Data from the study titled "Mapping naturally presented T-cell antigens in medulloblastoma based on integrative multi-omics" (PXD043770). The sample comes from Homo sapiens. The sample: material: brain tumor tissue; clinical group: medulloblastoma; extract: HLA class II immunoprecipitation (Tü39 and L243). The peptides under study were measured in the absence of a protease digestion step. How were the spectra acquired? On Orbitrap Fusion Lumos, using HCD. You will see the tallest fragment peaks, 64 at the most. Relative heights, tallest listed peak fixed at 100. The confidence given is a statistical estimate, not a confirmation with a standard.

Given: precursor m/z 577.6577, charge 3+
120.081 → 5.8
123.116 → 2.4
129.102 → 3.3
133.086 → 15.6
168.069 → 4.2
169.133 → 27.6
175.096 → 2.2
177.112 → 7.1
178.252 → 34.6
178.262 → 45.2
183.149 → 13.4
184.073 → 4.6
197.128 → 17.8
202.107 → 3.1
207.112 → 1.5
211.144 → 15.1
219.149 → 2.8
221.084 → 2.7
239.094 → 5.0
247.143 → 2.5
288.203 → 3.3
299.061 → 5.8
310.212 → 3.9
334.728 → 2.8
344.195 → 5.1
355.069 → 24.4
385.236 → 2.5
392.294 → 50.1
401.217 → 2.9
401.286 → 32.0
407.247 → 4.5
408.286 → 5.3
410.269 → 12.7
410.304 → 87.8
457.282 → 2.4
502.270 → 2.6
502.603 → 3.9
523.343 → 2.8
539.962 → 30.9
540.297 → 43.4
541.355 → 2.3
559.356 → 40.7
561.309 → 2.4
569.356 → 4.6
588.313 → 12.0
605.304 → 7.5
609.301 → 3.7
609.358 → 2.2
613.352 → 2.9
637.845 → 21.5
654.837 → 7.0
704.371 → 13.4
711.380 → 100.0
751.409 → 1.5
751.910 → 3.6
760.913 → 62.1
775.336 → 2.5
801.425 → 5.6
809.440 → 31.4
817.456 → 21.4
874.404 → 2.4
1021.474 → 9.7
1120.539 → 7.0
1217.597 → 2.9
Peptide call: LPVFVSRDPGFDLRL
Certainty: confident
Elemental formula: C81H127N21O21; Error: -0.2 ppm; Explained intensity: 44%; Protein: Ester hydrolase C11orf54 (C11orf54, Q9H0W9); Taxon: Homo sapiens
Fragment annotation: y2 288.20, y3 401.29, y7 817.46, y10++ 588.31, y11++ 637.85, y12++ 711.38, y13++ 760.91, y14++ 809.44, y14+++ 539.96, b2 211.14, b3 310.21, b4 457.28, y13-H2O++ 751.91, a2 183.15, internal PVF 344.20, imm(F) 120.08, y14+++ M+1 540.30